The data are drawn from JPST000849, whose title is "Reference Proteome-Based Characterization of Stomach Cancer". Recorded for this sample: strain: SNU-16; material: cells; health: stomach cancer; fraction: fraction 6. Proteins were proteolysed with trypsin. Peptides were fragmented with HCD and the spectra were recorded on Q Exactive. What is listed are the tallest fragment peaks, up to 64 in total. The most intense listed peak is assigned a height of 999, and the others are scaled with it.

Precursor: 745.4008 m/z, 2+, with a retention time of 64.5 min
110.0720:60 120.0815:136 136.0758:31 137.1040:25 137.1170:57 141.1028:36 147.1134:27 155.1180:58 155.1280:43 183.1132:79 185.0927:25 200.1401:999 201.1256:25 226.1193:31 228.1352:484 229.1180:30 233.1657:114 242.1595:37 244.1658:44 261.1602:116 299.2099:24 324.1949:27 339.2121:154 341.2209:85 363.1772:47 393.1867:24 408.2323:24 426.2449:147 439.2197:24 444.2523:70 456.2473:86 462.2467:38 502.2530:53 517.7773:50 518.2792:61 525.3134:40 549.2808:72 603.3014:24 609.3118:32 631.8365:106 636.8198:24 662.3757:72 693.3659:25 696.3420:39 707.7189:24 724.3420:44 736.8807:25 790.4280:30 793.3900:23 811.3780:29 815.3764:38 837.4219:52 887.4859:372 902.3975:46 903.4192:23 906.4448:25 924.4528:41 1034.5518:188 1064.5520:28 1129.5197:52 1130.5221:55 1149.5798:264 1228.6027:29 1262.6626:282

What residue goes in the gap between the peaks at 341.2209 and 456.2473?
The gap is 115.0264, which matches aspartate (D), residue mass 115.0269.

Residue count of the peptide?
Residues: 13.

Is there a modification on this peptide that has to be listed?
Yes. On the peptide: a heavy SILAC label on K13.

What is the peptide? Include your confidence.
NILDFPQHVSPSK[Label:13C(6)15N(2)]
Estimated confidence: 0.99
Not ruled out: nothing close

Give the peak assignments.
110.0720 imm(H)
120.0815 imm(F)
137.1170 y1-H2O
155.1280 y1
185.0927 internal SP
200.1401 a2
201.1256 internal LD-CO
226.1193 internal PQ
228.1352 b2
229.1180 internal LD
242.1595 y2
324.1949 b3-NH3
339.2121 y3
341.2209 b3
363.1772 internal PQH
408.2323 y4-H2O
426.2449 y4
439.2197 b4-NH3
444.2523 y8++
456.2473 b4
462.2467 internal PQHV
517.7773 y9++
518.2792 y9++ 13C
525.3134 y5
549.2808 internal PQHVS
631.8365 y11++
662.3757 y6
736.8807 precursor-NH3++
790.4280 y7
887.4859 y8
1034.5518 y9
1064.5520 b9
1149.5798 y10
1262.6626 y11